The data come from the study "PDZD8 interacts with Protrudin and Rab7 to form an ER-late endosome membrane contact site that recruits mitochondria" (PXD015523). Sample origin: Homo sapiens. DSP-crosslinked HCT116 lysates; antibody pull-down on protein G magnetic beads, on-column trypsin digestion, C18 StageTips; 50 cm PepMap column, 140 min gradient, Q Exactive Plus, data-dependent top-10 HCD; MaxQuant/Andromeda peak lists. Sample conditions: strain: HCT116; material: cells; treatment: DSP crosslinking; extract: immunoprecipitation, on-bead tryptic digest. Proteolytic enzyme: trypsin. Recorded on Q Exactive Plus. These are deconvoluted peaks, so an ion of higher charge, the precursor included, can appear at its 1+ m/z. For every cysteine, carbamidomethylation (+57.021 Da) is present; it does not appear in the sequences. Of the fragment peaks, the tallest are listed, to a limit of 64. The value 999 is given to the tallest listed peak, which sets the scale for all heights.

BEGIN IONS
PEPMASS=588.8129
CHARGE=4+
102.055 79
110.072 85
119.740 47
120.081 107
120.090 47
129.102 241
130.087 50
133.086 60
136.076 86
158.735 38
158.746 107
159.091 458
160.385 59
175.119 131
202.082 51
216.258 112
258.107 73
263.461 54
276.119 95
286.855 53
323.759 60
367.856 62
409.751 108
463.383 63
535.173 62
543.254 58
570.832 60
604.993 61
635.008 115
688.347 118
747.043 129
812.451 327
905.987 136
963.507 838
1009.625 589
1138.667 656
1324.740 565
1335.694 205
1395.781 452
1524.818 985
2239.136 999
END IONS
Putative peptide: IPSNMWVEAWETAKPIPARR - 90%
Modified residues: none
Chemical formula: C107H166N30O28S
Monoisotopic mass: 2351.2209 Da
Mass error: +0.7 ppm
Cleavages seen: 9 of 19
Measured neutral mass: 2351.222 Da
Residues the ladder does not order: P2-M5, T12-R19
Ions assigned: y1 (175.12), y9 (1009.63), y10 (1138.67), y11 (1324.74), y12 (1395.78), y13 (1524.82), y14(2+) (812.45), y19 (2239.14), y19(3+) (747.04), b5 (543.25), internal-SN (202.08), Imm-E (102.06), Imm-W (159.09)